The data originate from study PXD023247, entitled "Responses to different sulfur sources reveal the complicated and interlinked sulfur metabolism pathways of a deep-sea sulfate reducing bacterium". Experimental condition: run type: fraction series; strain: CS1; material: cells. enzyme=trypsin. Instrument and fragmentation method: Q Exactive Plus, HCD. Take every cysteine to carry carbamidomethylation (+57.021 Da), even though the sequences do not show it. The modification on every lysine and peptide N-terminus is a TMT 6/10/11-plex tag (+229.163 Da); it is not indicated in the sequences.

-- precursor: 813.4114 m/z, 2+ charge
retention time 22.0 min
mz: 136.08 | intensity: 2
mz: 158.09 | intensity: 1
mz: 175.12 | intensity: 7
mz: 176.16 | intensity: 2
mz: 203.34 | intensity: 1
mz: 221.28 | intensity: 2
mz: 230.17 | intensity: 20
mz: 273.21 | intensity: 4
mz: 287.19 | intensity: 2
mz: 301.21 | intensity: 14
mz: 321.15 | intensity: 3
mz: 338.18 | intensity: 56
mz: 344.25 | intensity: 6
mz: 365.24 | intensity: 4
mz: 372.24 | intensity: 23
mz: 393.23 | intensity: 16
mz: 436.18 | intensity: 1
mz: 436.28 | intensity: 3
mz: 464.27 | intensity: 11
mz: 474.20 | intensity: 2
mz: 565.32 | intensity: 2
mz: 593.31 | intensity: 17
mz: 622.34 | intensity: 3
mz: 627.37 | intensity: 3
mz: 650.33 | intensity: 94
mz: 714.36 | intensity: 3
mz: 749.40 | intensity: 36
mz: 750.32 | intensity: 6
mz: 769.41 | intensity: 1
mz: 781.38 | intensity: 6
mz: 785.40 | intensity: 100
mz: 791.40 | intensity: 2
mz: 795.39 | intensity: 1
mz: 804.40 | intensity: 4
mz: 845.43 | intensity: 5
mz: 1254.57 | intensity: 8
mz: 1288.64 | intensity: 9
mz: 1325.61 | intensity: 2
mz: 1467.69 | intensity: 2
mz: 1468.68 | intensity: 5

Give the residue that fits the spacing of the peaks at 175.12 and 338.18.
The step is 163.06; tyrosine (Y) has residue mass 163.06 and matches it.

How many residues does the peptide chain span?
The peptide is 13 residues long.

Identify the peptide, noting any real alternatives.
AAPGTW(diox)TAGVDYR, probability 90%

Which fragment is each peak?
y2 at 338.18, b2 at 372.24, cleaved tag at 230.17, b1 at 301.21, b11 at 1288.64, y11 at 1254.57, y1 at 175.12, y7 at 781.38, a2 at 344.25, b6 at 845.43, a1 at 273.21, p-H2O++ at 804.40, y2-NH3 at 321.15, b5 at 627.37, y12 at 1325.61, int PGTW(diox) at 474.20, imm Y at 136.08, y3-NH3 at 436.18, y1-NH3 at 158.09

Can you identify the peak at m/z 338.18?
The annotation at m/z 338.18 is y2, which stands for the last 2 residues (YR), charge 1+.

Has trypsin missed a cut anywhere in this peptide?
Count: 0.

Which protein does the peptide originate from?
Hydroxylamine oxidoreductase (E8L03_19655, A0ABX6NL64), residues 234 to 246; the same sequence is also encoded elsewhere (other genes: 1).

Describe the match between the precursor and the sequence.
Computed m/z 813.4097, giving +2.1 ppm error.